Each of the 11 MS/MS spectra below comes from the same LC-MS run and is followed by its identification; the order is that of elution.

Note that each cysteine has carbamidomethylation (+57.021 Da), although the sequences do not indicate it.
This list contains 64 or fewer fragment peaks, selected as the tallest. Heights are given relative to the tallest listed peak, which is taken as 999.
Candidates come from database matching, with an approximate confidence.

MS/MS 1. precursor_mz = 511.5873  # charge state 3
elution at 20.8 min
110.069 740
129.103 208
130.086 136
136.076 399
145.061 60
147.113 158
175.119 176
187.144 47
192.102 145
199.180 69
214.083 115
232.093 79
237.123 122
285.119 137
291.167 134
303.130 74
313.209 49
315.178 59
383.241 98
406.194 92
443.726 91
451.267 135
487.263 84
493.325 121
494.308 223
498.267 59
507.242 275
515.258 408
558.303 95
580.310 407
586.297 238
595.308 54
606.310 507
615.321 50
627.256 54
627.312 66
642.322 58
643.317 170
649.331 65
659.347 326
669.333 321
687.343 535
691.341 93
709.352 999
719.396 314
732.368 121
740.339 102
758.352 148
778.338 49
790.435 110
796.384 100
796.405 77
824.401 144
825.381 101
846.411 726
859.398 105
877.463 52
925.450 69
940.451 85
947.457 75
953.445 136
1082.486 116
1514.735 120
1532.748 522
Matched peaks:
y5 709.352
imm(H) 110.069
y6 846.411
b7 687.343
p 1532.748
b5 515.258
y4 580.310
imm(Y) 136.076
a7 659.347
b7-H2O 669.333
b6 586.297
y1 175.119
b8 824.401
b9 953.445
y3 451.267
b10 1082.486
a6 558.303
y5-H2O 691.341
a5 487.263
a8 796.405
y7 947.457
a9 925.450
ID: RAGTEATHEEYLR
Estimated probability: 99%
Probable co-eluting peptide: SGSAIVTDSGK (2+, m/z 511.26): b2 145.061, y1 147.113, b3 232.093, y3 291.167, b4 303.130, y4 406.194, y5 507.242, y6 606.310, y7 719.396, y8 790.435, y9 877.463

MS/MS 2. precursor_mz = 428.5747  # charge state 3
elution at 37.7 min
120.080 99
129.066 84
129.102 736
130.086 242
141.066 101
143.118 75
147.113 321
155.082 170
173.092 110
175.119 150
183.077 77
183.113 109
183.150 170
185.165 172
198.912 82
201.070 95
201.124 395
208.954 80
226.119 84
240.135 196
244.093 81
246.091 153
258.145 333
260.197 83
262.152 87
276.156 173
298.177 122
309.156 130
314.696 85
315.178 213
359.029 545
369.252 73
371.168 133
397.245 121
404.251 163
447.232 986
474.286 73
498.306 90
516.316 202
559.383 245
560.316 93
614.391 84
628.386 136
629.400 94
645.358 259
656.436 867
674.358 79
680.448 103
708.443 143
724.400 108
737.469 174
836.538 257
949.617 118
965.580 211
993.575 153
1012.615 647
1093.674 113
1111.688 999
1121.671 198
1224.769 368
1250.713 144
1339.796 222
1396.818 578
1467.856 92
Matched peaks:
y4 447.232
a2 183.150
y1 175.119
b8 724.400
y5 560.316
y2 262.152
y7 674.358
ID: LPQTIGGGIGQSR
Estimated probability: 90%
Probable co-eluting peptide: MNAGDIVIREPIKEK (4+, m/z 428.99): y1 147.113, b2 246.091, y2 276.156, y3 404.251, y5 614.391, y8 1012.615, y9 1111.688, y10 1224.769, y11 1339.796, y12 1396.818, y13 1467.856

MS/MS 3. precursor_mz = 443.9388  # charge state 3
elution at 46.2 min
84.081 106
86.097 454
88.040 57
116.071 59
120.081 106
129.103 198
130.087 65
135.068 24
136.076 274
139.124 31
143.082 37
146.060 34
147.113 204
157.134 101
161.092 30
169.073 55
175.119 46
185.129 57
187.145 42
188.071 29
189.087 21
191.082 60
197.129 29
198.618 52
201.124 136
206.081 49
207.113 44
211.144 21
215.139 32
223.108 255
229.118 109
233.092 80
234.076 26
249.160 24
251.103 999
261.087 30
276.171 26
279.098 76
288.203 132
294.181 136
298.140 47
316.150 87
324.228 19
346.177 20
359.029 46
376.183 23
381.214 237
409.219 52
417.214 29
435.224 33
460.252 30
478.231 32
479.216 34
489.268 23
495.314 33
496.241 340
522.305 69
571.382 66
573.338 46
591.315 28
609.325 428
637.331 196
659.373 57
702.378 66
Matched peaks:
imm(L/I) 86.097
y1 147.113
y1-H2O 129.103
imm(K-NH3) 84.081
y5 571.382
y1-NH3 130.087
y2-NH3++ 116.071
imm(D) 88.040
a2 161.092
b2 189.087
ID: STLTDLKPILTK
Estimated probability: 90%
Probable co-eluting peptide: SYDIFSR (2+, m/z 444.22): y1 175.119, b2 251.103, y3 409.219, b4 479.216, y4 522.305, y5 637.331

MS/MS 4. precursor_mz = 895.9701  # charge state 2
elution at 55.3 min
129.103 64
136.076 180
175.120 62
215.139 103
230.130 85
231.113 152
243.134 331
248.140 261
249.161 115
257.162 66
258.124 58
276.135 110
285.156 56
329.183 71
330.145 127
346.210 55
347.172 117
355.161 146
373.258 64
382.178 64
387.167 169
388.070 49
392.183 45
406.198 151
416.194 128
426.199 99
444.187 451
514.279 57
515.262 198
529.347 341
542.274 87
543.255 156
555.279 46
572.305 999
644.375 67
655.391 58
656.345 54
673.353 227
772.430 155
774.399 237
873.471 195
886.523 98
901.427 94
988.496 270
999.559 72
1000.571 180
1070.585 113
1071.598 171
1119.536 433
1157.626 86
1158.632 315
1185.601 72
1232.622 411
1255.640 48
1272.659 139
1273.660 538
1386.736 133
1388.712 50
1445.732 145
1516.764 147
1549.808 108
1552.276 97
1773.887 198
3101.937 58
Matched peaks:
y5 529.347
b2 243.134
imm(Y) 136.076
y7 772.430
b3 406.198
y12 1272.659
a2 215.139
y11 1157.626
y9 999.559
y6 644.375
y2-NH3 257.162
y3 373.258
y1 175.120
y12-NH3 1255.640
ID: LEYIDSANIQDGVVVR
Estimated probability: 99%
Probable co-eluting peptide: QFAGGVIMDVTTPEQAK (2+, m/z 896.45): b2 276.135, y3 346.210, b3 347.172, y5 572.305, y6 673.353, y7 774.399, y8 873.471, y9 988.496, y10 1119.536, y11 1232.622, y13 1388.712, y14 1445.732, y15 1516.764

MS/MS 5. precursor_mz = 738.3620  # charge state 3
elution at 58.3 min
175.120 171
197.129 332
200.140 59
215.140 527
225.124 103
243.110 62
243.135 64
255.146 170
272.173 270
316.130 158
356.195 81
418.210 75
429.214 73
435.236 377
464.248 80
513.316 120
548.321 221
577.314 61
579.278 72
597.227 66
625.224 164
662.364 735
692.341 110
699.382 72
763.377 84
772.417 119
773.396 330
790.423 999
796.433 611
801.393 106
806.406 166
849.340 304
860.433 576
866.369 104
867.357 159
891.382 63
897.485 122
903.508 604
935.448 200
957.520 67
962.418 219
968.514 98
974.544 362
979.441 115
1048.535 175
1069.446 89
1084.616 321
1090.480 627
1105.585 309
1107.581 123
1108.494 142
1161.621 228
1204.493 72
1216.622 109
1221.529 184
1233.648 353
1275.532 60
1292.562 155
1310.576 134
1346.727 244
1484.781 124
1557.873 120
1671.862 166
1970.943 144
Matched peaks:
y6 790.423
y5 662.364
b9-H2O 1090.480
y7 903.508
a2 215.140
y3 435.236
y8 974.544
y10 1233.648
y6-NH3 773.396
y9 1105.585
b7-H2O 849.340
y2 272.173
y11 1346.727
y4 548.321
b8-H2O 962.418
b10-H2O 1221.529
y1 175.120
y2-NH3 255.146
b7 867.357
b11-H2O 1292.562
y16 1970.943
b9 1108.494
b11 1310.576
y10-NH3 1216.622
b2-H2O 225.124
int IQN 356.195
y3-NH3 418.210
y8-NH3 957.520
b2 243.135
int QN 243.110
ID: EIDNEEHLQMAIQNIYPR
Estimated probability: 99%
Probable co-eluting peptide: KLPVLNFSAGGVATPADAALM[Oxidation]R (3+, m/z 739.07): y5 577.314, y6 692.341, y7 763.377, y8 860.433, b11 1084.616

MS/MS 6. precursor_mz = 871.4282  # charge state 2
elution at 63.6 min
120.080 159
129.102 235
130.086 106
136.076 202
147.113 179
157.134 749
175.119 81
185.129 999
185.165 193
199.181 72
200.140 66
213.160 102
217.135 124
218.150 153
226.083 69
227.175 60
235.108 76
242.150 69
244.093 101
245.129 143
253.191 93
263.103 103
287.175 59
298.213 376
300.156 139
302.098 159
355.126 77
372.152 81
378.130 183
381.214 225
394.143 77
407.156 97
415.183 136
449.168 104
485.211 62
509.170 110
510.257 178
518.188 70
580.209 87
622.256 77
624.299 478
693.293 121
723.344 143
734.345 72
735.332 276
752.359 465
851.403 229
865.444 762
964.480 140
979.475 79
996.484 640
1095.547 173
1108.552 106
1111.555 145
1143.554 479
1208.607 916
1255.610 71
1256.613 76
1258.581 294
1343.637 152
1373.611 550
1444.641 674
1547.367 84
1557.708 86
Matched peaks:
b2 185.129
y7 865.444
a2 157.134
y12 1444.641
y8 996.484
y11 1373.611
y9 1143.554
y5 624.299
y6 752.359
b3 298.213
y10 1258.581
y6-NH3 735.332
y1-H2O 129.102
y3 381.214
imm(Y) 136.076
int DDF 378.130
y1 147.113
y4 510.257
imm(F) 120.080
int ADD 302.098
y2 218.150
b12-H2O 1343.637
int IAD 300.156
int IADD 415.183
int DDFM 509.170
y1-NH3 130.086
int ADDF 449.168
int DF 263.103
int NE 244.093
int NEY 407.156
int QNE 372.152
int DFM 394.143
int YA 235.108
y6-H2O 734.345
int LI-CO 199.181
int NE-H2O 226.083
int LQ 242.150
y2-H2O 200.140
int LI 227.175
ID: ALIADDFMLQNEYAK
Estimated probability: 99%

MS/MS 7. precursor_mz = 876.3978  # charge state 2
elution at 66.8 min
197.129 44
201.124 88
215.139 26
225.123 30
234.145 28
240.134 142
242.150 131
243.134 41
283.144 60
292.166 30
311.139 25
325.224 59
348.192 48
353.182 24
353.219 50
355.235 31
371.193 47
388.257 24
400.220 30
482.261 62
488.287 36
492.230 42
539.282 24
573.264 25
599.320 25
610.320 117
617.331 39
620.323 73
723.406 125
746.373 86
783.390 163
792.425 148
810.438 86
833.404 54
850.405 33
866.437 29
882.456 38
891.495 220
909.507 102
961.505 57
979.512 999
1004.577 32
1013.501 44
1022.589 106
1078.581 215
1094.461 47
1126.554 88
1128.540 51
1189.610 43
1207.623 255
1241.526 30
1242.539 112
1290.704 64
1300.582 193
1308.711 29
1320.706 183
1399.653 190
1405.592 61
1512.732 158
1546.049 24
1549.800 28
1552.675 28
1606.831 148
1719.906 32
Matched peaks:
b2 201.124
b3 348.192
y10 1094.461
y8 850.405
y11 1241.526
y4 388.257
ID: TVFYFDESEMDALGK
Estimated probability: 90%

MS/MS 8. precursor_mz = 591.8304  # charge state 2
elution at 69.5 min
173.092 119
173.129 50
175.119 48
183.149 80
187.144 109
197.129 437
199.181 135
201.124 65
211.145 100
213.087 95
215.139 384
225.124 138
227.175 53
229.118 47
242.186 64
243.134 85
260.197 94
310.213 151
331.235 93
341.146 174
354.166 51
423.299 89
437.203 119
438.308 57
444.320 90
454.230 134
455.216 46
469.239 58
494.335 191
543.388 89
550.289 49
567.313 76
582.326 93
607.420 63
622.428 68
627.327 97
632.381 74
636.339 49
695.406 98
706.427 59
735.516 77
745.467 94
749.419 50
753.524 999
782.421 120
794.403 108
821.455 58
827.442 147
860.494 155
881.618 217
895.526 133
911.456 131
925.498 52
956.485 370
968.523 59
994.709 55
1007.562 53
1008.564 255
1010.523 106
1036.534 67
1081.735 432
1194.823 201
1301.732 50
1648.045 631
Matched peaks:
y8 956.485
y7 827.442
a2 199.181
y5 627.327
b2 227.175
y1 175.119
ID: LIESLSAFFR
Estimated probability: 90%
Probable co-eluting peptide: ELETIKPQDLISIKPIVIALK (4+, m/z 591.12): b2 243.134, y2 260.197, y3 331.235, y4 444.320, y5 543.388, y7 753.524, y8 881.618, y9 994.709, y10 1081.735, y11 1194.823, y15 1648.045

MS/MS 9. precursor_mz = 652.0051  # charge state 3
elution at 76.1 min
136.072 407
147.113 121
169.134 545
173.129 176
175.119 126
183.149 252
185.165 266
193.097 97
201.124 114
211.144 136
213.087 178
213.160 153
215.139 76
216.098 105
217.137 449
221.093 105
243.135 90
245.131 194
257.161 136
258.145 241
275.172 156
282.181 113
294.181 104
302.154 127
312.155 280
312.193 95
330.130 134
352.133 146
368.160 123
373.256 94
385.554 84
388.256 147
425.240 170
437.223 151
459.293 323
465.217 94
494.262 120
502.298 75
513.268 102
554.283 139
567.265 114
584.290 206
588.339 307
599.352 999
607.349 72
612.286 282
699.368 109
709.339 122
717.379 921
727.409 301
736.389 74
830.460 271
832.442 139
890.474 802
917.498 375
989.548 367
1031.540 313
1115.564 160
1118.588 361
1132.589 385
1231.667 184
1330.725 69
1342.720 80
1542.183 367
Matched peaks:
y6 717.379
a2 217.137
y10 1132.589
y8 917.498
y4 459.293
y9 1031.540
y5 588.339
b5 612.286
y7 830.460
y2-NH3 258.145
a5 584.290
b2 245.131
y10-NH3 1115.564
y2 275.172
a4 437.223
y3 388.256
int MGY 352.133
y2-H2O 257.161
int EEA 330.130
b3 302.154
int GYF 368.160
b6 709.339
y1 147.113
y6-H2O 699.368
int PIT-H2O 294.181
int PITNS 513.268
int PIT 312.193
b4 465.217
y12 1342.720
y13-H2O++ 736.389
ID: LMGYFPITNSLEEALQK
Estimated probability: 99%
Probable co-eluting peptide: VISLPDVLEVYQPEVVR (3+, m/z 652.37): y1 175.119, b2 213.160, y3 373.256, y4 502.298, y5 599.352, y6 727.409, y7 890.474, y8 989.548, y9 1118.588, y10 1231.667

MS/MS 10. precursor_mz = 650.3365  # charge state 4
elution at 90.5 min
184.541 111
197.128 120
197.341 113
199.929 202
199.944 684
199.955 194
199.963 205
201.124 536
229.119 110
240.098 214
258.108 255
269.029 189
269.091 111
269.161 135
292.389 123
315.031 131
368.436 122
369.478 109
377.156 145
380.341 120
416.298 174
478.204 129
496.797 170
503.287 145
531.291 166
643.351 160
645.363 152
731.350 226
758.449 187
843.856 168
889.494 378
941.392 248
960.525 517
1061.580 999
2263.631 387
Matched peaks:
y9 1061.580
int DL-CO 201.124
y8 960.525
y7 889.494
b2 258.108
b8 941.392
b2-H2O 240.098
y6 758.449
y3 416.298
y9++ 531.291
y11-NH3++ 643.351
y5 645.363
b3-H2O 377.156
b4-H2O 478.204
int DL 229.119
ID: EQHTSTEQLIEQLTAMLNDLRK
Estimated probability: 90%

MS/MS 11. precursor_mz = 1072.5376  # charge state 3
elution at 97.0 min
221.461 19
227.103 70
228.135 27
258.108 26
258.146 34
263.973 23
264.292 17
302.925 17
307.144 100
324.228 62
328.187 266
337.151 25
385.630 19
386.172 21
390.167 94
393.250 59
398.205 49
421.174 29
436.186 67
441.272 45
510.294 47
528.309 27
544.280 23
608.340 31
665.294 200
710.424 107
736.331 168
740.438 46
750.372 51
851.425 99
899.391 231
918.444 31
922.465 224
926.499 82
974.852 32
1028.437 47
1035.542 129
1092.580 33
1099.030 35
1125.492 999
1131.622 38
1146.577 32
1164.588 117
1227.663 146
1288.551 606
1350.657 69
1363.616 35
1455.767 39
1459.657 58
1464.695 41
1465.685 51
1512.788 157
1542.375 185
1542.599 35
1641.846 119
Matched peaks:
y9 1125.492
y10 1288.551
b3 328.187
y7 899.391
y5 665.294
y6 736.331
y2 307.144
int YPE 390.167
int PE 227.103
y3 436.186
int PLL 324.228
y8 1028.437
b5-H2O 510.294
b4 441.272
int LSG 258.146
b5 528.309
int QE 258.108
ID: DVLLSQSLFWPLLSGTGIYPEYATQECK
Estimated probability: 90%

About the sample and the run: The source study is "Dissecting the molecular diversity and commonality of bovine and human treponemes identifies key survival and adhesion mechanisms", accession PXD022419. Experimental condition: organism: Treponema phagedenis; material: cell pellet. The enzyme used for digestion was trypsin. The peptides were measured on Q Exactive.